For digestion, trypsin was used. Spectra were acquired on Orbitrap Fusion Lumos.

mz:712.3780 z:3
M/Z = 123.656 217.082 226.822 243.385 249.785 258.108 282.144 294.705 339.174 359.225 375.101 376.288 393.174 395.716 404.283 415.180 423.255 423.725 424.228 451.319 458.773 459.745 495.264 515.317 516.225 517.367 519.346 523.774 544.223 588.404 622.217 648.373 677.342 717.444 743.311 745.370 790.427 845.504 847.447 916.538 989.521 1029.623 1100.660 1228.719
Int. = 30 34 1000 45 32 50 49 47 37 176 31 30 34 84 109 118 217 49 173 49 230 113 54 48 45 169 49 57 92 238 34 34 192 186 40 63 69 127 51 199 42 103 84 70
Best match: (tmtpro)-VLAEQALAQPTTDELMT (confidence 0.99)
PTMs: a TMTpro tag on the N-terminus
Elemental formula: C86[13C]7H156N20[15N]2O32S
Calculated monoisotopic mass: 2134.1152 Da
Precursor error: -1.4 ppm
Intensity explained: 32%
Cleavage: one end was not made by the enzyme
Peaks accounted for: 404.283 -> b1, 517.367 -> b2, 588.404 -> b3, 717.444 -> b4, 845.504 -> b5, 916.538 -> b6, 1029.623 -> b7, 1100.660 -> b8, 1228.719 -> b9, 376.288 -> a1, 415.180 -> PTTD internal, 544.223 -> PTTDE internal